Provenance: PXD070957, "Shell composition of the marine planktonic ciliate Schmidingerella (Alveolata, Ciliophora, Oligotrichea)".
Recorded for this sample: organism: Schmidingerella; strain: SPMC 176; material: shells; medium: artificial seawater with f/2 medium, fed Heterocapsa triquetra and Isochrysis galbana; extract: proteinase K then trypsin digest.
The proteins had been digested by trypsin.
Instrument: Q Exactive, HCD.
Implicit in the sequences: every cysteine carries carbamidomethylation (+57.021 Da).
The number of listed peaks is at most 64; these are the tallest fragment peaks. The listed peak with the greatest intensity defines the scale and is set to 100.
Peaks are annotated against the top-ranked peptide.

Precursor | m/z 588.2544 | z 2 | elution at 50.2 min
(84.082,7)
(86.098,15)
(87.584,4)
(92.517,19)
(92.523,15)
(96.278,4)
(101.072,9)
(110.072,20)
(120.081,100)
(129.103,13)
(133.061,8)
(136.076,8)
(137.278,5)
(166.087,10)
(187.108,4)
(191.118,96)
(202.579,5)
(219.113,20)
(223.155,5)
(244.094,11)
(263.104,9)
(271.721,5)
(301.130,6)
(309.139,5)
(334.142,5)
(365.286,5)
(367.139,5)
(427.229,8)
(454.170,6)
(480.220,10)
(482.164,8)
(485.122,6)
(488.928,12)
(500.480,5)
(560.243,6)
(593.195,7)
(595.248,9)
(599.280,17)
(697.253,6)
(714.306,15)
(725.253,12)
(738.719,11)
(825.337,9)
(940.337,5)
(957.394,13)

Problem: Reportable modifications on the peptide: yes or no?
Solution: No, none to report.

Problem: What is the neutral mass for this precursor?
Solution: The m/z less the proton mass (1.00728), all multiplied by 2, is 1174.494 Da.

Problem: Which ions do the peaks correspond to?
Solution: 427.229 = y4+, 599.280 = y6+, 714.306 = y7+, 957.394 = y9+, 219.113 = b2+, 334.142 = b3+, 825.337 = y8-NH3+, 191.118 = a2+, 244.094 = internal-DQ, 263.104 = internal-FD, 367.139 = internal-GDGH, 86.098 = Imm-L/I, 101.072 = Imm-Q, 110.072 = Imm-H, 120.081 = Imm-F

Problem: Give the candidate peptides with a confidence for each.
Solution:
  AFDQDGDGHIT (prob. 0.99)

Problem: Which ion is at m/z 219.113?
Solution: m/z 219.113 represents b2+, namely the first 2 residues (AF), charge 1+.

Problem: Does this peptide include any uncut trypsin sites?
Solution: No, none.